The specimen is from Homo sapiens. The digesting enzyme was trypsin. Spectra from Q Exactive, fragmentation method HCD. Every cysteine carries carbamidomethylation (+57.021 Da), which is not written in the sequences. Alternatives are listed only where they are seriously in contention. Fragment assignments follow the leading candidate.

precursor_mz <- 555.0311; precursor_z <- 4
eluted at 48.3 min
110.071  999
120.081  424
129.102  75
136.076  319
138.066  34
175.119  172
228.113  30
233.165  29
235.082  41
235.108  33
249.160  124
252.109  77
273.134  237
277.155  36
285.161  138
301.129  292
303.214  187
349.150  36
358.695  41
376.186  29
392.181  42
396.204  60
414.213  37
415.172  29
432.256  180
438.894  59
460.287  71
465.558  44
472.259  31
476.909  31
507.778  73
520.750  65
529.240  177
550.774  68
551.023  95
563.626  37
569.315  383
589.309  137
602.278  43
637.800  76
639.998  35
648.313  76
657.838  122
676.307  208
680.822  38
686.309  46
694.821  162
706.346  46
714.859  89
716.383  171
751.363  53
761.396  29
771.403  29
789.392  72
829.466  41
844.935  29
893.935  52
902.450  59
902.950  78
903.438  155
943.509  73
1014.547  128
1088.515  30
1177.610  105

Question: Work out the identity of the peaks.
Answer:
175.119  y1
303.214  y2
432.256  y3
569.315  y4
285.161  y4^2+
716.383  y5
358.695  y5^2+
829.466  y6
943.509  y7
472.259  y7^2+
1014.547  y8
507.778  y8^2+
1177.610  y9
589.309  y9^2+
657.838  y10^2+
438.894  y10^3+
714.859  y11^2+
476.909  y11^3+
771.403  y12^2+
844.935  y13^2+
563.626  y13^3+
902.450  y14^2+
301.129  b2
414.213  b3
529.240  b4
676.307  b5
789.392  b6
903.438  b7
520.750  b8^2+
602.278  b9^2+
637.800  b10^2+
694.821  b11^2+
751.363  b12^2+
706.346  y11-NH3^2+
893.935  y14-NH3^2+
396.204  b3-H2O
686.309  b11-NH3^2+
273.134  a2
648.313  a5
761.396  a6
550.774  precursor-NH3^4+
235.108  int(YA)
249.160  int(YL-CO)
252.109  int(NH)
277.155  int(YL)
349.150  int(YAN)
376.186  int(LDF)
392.181  int(YLD)
415.172  int(NHY)
110.071  imm H
120.081  imm F
136.076  imm Y
551.023  precursor-NH3^4+ M+1
902.950  y14^2+ M+1

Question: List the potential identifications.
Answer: HYLDFINHYANLFHEKR
Confidence: 99%

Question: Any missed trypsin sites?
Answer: 1: after K16.